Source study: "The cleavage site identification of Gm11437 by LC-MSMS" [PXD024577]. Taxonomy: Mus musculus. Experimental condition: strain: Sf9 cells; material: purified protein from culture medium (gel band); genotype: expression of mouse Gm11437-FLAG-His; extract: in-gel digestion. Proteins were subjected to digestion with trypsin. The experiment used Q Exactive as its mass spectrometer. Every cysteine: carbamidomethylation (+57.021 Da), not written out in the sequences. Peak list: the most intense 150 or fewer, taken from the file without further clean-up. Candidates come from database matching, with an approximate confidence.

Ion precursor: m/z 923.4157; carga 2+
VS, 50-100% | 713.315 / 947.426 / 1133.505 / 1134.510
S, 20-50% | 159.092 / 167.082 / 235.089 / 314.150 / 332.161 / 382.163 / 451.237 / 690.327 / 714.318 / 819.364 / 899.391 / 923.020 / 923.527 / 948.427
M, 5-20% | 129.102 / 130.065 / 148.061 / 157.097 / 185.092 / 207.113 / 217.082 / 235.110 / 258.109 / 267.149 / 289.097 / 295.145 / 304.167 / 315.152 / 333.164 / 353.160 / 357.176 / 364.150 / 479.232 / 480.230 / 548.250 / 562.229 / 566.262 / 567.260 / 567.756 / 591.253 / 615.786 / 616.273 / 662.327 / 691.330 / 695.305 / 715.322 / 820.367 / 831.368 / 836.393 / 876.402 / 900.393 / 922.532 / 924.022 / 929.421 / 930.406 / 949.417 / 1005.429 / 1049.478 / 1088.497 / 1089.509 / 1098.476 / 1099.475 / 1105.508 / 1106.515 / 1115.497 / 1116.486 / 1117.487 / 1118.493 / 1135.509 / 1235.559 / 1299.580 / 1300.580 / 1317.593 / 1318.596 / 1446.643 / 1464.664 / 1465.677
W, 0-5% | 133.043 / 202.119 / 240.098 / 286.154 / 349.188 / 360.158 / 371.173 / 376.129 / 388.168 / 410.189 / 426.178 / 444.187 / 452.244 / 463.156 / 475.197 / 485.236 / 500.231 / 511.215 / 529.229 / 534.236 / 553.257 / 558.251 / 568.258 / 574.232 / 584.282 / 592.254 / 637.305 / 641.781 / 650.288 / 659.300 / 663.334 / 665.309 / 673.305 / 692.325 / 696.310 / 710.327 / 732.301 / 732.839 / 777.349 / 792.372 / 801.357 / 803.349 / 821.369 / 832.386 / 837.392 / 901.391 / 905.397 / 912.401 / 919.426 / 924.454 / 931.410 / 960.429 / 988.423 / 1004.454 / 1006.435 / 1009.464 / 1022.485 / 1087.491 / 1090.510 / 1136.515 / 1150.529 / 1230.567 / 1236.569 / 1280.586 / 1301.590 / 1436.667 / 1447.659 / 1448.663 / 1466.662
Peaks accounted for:
133.04 Imm-C(cam)
148.06 y1
157.10 int. PS-28
159.09 Imm-W
167.08 int. PS-18
185.09 int. PS
207.11 int. SF-28
217.08 y2-18
235.09 y2
235.11 int. SF
240.10 int. EQ-18
258.11 int. EQ
267.15 int. FF-28
289.10 int. CQ
295.15 int. FF
314.15 int. PSF-18
315.15 int. PSF-18 M+1
332.16 int. PSF
333.16 int. PSF M+1
353.16 int. WPS-18
357.18 int. QVE
364.15 y3-18
371.17 int. WPS
376.13 int. SCQ
382.16 y3
388.17 int. CQV
410.19 b7(2+)
426.18 int. EQW-18
444.19 int. EQW
475.20 int. SCQV
479.23 int. PSFF
485.24 int. QVEQ
511.22 y4-18
529.23 y4
558.25 b9-18(2+)
566.26 int. PSFFS
567.26 b9(2+)
567.76 b9(2+) M+1
568.26 b9(2+) M+2
574.23 b5-17
591.25 b5
592.25 b5 M+1
615.79 b10(2+)
616.27 y5
650.29 b11-18(2+)
659.30 b11(2+)
662.33 a6
663.33 a6 M+1
673.31 b6-17
690.33 b6
691.33 b6 M+1
695.31 y6-18
696.31 y6-18 M+1
713.32 y6
714.32 y6 M+1
715.32 y6 M+2
732.84 b12(2+)
801.36 b7-18
819.36 b7
820.37 b7 M+1
821.37 b7 M+2
899.39 y7
900.39 y7 M+1
901.39 y7 M+2
929.42 b8-18
930.41 b8-17
931.41 b8-17 M+1
947.43 b8
948.43 b8 M+1
1105.51 a9
1106.52 a9 M+1
1115.50 b9-18
1116.49 b9-17
1117.49 b9-17 M+1
1118.49 b9-17 M+2
1133.51 b9
1134.51 b9 M+1
1135.51 b9 M+2
1136.52 b9 M+3
1230.57 b10
1299.58 b11-18
1300.58 b11-18 M+1
1301.59 b11-18 M+2
1317.59 b11
1318.60 b11 M+1
1436.67 a12
1446.64 b12-18
1464.66 b12
1465.68 b12 M+1
Candidates, best first:
1. KSSCQVEQWPSFFSE (99%)
Modified residues: only the fixed ones
Theoretical neutral mass: 1844.8039 Da
Precursor mass error: +7.0 ppm
Bond coverage: 10 of 14
Source protein: Uncharacterized protein C17orf78 homolog (Gm11437, Q5QR91)
Protein's organism: Mus musculus
Cleavage: one end was not made by the enzyme
Residues the ladder does not order: K1-Q5